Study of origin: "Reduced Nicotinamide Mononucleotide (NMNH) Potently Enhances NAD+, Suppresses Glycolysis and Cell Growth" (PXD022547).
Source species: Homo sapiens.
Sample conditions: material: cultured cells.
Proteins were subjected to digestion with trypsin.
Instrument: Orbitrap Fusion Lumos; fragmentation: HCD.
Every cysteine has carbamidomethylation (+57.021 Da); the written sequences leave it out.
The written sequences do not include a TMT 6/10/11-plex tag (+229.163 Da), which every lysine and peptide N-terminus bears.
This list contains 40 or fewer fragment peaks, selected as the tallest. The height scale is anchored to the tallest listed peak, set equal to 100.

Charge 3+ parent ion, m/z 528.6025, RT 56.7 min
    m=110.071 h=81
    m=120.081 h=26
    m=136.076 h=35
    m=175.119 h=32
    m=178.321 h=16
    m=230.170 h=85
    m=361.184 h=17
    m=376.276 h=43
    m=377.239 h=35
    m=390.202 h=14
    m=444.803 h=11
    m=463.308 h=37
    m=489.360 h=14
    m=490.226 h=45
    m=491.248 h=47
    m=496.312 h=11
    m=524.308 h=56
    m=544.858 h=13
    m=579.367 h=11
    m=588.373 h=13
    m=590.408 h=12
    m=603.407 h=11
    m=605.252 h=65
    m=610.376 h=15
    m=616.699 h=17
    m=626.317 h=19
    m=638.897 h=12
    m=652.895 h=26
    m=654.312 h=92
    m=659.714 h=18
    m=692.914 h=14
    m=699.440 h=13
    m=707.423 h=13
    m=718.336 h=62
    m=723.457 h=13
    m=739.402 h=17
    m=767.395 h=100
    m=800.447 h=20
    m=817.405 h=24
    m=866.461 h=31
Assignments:
y1 +R: 175.119
y3 +AD: 361.184
y4 +E: 490.226
y5 +D: 605.252
y6 +L: 718.336
y7 +V: 817.405
b1 +C: 390.202
b2 +T: 491.248
b3 +Y: 654.312
b4 +L: 767.395
b5 +V: 866.461
a3: 626.317
a4: 739.402
imm. Y: 136.076
tag ion: 230.170
Possible sequences: {"CTYLVLDEADR": "99%"}
Chemical formula: C65[13C]4H111N16[15N]O23S | Calculated mass: 1582.7864 Da | Backbone bonds with an ion: 9 of 10 | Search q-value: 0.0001 | Protein: Probable ATP-dependent RNA helicase DDX17 (DDX17, Q92841) | Taxon: Homo sapiens